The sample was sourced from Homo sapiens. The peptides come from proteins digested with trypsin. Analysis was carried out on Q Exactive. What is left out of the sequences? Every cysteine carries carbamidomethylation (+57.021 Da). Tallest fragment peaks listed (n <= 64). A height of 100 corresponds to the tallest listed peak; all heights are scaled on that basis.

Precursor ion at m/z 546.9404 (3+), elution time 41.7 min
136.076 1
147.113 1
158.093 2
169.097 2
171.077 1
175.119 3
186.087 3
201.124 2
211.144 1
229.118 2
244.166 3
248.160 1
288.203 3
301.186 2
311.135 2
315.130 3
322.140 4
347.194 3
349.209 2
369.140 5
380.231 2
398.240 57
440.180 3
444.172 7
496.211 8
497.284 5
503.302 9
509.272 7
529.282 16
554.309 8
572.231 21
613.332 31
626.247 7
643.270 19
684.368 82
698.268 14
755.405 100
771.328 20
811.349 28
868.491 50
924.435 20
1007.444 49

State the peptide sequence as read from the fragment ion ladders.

Given a precursor m/z of 546.9404 and a charge of 3+, the neutral mass equals 1637.799 Da.

Starting from water plus a proton (19.018), the y series reads from the C-terminus:
y1 147.113: +128.095 = K
y2 244.166: +97.053 = P
y3 301.186: +57.020 = G
y4 398.240: +97.054 = P
y6 613.332: +215.092 = a mass that would fit N + T, or Q + S
y7 684.368: +71.036 = A
y8 755.405: +71.037 = A
y9 868.491: +113.086 = L/I
From the final y ion to the full peptide (MH+): 770.32 = an unresolved gap

b series | from N-terminus | start H+ (1.007):
b2 186.087: +185.080 = a mass that would fit A + N, or G + Q
b3 315.130: +129.043 = E
b4 444.172: +129.042 = E
b5 572.231: +128.059 = Q
b6 643.270: +71.039 = A
b7 771.328: +128.058 = Q

These singly charged ions give only part of the sequence: <185.080>EEQAQLAA<215.092>PGPK. Read L as L or I.

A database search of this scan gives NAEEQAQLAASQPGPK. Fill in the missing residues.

The gap of 185.080 is NA, calculated 185.080.
The gap of 215.092 is SQ, calculated 215.091.
Whole peptide: calculated 1637.801 Da, measured 1637.799.

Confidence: 99%
Peaks accounted for: 147.113 (y1) | 158.093 (a2) | 186.087 (b2) | 244.166 (y2) | 301.186 (y3) | 315.130 (b3) | 380.231 (y4-H2O) | 398.240 (y4) | 444.172 (b4) | 509.272 (y5-NH3) | 572.231 (b5) | 613.332 (y6) | 626.247 (b6-NH3) | 643.270 (b6) | 684.368 (y7) | 755.405 (y8) | 771.328 (b7) | 868.491 (y9)